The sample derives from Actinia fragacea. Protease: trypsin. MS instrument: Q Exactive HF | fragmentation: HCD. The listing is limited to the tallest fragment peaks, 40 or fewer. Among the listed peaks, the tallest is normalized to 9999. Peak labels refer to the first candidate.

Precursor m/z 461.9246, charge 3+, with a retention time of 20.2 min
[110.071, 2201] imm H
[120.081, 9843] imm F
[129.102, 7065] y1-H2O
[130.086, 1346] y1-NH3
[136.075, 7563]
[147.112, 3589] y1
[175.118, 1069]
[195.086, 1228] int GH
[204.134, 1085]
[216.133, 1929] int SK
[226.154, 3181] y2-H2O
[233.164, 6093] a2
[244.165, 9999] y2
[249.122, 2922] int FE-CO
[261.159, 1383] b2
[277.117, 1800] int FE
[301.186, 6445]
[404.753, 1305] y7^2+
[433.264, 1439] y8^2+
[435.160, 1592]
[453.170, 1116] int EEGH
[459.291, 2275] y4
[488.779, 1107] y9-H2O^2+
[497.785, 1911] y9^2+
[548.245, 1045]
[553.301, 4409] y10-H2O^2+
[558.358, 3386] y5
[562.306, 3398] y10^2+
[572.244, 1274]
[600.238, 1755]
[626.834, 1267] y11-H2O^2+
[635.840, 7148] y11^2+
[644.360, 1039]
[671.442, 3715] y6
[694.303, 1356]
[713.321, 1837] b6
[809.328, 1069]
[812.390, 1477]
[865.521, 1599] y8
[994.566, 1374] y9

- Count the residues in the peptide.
  12 amino acid residues.

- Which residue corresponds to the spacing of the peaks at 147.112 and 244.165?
  Observed difference: 97.053. Matching residue: proline (P). Residue mass: 97.053.

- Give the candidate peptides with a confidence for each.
  IFEEGHLVSKPK
P(correct): 0.99

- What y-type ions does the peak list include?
  y1, y2, y4, y5, y6, y7, y8, y9, y10 and y11.

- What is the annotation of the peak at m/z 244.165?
  The peak at m/z 244.165 is y2: the last 2 residues (PK), charge 1+.

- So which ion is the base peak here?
  What appears at m/z 244.165 is y2, namely the last 2 residues (PK), charge 1+.

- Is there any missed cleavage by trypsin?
  Missed sites: 0.